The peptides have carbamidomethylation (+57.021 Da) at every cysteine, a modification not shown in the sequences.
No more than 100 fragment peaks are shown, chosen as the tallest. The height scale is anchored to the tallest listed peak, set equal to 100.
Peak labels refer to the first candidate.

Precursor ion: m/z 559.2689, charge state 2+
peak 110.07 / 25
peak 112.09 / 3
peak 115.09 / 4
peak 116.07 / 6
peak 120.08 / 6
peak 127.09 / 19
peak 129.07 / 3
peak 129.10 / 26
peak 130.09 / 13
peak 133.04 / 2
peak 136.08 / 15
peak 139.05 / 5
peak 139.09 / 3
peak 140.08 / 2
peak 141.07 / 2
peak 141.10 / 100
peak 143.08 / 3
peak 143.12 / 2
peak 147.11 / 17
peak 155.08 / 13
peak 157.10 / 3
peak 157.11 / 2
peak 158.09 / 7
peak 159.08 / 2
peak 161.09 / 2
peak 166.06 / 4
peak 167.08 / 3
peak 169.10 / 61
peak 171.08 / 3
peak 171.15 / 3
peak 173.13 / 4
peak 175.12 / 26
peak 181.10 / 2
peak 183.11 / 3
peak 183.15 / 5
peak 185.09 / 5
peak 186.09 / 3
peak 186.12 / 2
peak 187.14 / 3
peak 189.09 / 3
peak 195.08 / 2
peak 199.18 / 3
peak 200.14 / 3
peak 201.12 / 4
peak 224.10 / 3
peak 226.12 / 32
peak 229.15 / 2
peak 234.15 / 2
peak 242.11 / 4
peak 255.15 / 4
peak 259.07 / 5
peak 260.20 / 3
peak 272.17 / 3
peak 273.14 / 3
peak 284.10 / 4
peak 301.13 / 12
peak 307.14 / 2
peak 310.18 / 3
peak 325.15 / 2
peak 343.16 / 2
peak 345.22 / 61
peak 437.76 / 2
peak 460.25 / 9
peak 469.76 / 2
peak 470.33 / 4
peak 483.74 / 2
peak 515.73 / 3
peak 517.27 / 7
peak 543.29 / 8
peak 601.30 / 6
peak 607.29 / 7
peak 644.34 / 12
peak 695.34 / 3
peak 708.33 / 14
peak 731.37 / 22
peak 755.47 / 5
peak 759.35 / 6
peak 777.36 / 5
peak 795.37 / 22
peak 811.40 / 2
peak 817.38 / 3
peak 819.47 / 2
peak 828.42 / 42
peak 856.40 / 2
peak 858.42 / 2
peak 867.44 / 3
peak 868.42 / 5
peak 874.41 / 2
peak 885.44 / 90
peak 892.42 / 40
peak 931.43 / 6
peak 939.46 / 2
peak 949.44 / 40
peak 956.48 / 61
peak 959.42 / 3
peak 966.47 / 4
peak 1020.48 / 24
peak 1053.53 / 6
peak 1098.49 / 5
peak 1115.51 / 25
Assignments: 112.09 R-NH3 immonium; 127.09 internal-GP-CO; 129.07 internal-AG; 141.10 a2; 155.08 internal-GP; 157.10 internal-PS-CO; 157.11 y1-H2O; 158.09 y1-NH3; 161.09 internal-ST-CO; 167.08 internal-PS-H2O; 169.10 b2; 171.08 internal-ST-H2O; 175.12 y1; 185.09 internal-PS; 189.09 internal-ST; 224.10 internal-GPS-H2O; 226.12 b3; 242.11 internal-GPS; 343.16 internal-GPST; 345.22 y3; 460.25 y4; 543.29 y5-CH4SO; 607.29 y5; 644.34 y6-CH4SO; 708.33 y6; 731.37 y7-CH4SO; 777.36 y7-H2O; 795.37 y7; 828.42 y8-CH4SO; 874.41 y8-H2O; 885.44 y9-CH4SO; 892.42 y8; 931.43 y9-H2O; 949.44 y9; 956.48 y10-CH4SO; 1020.48 y10
Peptide: PAGPSTM[+15.9949]DGLR
Confidence: high
Alternative assignments: none in contention
Theoretical neutral mass: 1116.5234 Da
Intensity explained: 70%
Cleavages seen: 9 of 10
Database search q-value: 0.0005

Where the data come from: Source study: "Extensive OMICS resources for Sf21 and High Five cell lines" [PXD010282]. Organisms in this study: Spodoptera frugiperda and Trichoplusia ni. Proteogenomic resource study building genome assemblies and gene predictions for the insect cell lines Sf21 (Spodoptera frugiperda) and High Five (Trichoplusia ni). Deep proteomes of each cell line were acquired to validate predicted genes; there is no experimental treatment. Conditions of this sample: strain: Sf21; material: cells; extract: tryptic peptides, high pH reversed-phase prefractionated; method: MaxQuant Andromeda peak list, HCD FTMS. Digestion was done with trypsin. The software merged each recognised isotope cluster into one peak at charge 1.